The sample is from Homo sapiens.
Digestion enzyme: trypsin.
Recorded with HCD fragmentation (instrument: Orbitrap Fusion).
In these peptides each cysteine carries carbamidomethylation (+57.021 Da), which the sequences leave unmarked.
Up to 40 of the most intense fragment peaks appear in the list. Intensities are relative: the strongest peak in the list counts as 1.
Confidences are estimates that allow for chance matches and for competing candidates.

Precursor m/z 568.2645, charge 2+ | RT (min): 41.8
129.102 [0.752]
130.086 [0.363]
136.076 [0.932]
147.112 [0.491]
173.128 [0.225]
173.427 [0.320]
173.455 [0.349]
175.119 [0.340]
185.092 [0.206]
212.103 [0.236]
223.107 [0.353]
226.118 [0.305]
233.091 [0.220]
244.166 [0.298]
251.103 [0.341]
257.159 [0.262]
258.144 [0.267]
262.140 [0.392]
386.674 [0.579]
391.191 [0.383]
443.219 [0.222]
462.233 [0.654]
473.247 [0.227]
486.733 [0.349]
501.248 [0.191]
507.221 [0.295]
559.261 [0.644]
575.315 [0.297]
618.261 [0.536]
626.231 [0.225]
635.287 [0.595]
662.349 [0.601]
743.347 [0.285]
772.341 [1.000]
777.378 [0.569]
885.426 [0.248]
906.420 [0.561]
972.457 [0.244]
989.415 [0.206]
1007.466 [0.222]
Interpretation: YSLHQNMDK
Conf.: almost certain, 99%
Monoisotopic mass: 1134.5128 Da; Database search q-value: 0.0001; Protein: Monoacylglycerol lipase ABHD6 (ABHD6, Q9BV23); Location: 257-265; Protein's organism: Homo sapiens; Stretches of unproven order: none
Peaks accounted for: 147.112 y1 +K, 262.140 y2 +D, 507.221 y4 +NM, 635.287 y5 +Q, 772.341 y6 +H, 386.674 y6 2+, 885.426 y7 +L, 443.219 y7 2+, 972.457 y8 +S, 486.733 y8 2+, 251.103 b2 +YS, 501.248 b4 +LH, 743.347 b6 +QN, 989.415 b8 +MD, 129.102 y1-H2O, 130.086 y1-NH3, 618.261 y5-NH3, 233.091 b2-H2O, 223.107 a2, 559.261 parent-H2O 2+, 136.076 imm Y